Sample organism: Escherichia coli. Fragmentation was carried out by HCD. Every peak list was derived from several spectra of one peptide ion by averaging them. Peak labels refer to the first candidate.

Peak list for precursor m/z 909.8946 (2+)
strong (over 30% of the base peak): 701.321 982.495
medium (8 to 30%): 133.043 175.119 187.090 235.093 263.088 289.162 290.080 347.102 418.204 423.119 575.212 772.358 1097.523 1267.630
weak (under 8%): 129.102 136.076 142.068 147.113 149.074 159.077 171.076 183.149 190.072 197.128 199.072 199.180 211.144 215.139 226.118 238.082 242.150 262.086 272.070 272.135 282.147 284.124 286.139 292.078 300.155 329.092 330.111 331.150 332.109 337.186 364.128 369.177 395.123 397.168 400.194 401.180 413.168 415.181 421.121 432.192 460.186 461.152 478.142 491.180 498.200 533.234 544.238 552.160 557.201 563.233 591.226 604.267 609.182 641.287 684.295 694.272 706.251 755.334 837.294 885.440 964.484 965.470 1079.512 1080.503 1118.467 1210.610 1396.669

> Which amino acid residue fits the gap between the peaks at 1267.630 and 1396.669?
The match is glutamate (E): gap 129.039, residue mass 129.043.

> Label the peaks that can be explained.
ion	m/z
y1	175.119
y2	289.162
y3	418.204
y4	533.234
y5	604.267
y6	701.321
y7	772.358
y8	885.440
y9	982.495
y10	1097.523
y11	1210.610
y12	1267.630
y13	1396.669
b2	263.088
b3	423.119
b4	552.160
b5	609.182
b7	837.294
b10	1118.467
y2-NH3	272.135
y3-H2O	400.194
y3-NH3	401.180
y6-NH3	684.295
y7-NH3	755.334
y9-H2O	964.484
y9-NH3	965.470
y10-H2O	1079.512
y10-NH3	1080.503
a2	235.093
a3	395.123
internal PL-CO	183.149
internal PL	211.144
internal C(cam)E-CO	262.086
internal C(cam)E-H2O	272.070
internal EGL-H2O	282.147
internal PAD	284.124
internal GLD	286.139
internal C(cam)E	290.080
internal MC(cam)	292.078
internal EGL	300.155
internal C(cam)EG-H2O	329.092
internal C(cam)EG	347.102
internal PADE	413.168
internal EGLD	415.181
internal MC(cam)E	421.121
internal C(cam)EGL	460.186
internal MC(cam)EG	478.142
imm. C(cam)	133.043

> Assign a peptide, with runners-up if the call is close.
MMC(cam)EGLDPLAPADENR
Posterior probability: 99%

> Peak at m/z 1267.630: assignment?
m/z 1267.630 is assigned as y12, that is, the last 12 residues (GLDPLAPADENR), charge 1+.

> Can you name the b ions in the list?
b2, b3, b4, b5, b7 and b10.

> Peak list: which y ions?
y1, y2, y3, y4, y5, y6, y7, y8, y9, y10, y11, y12 and y13.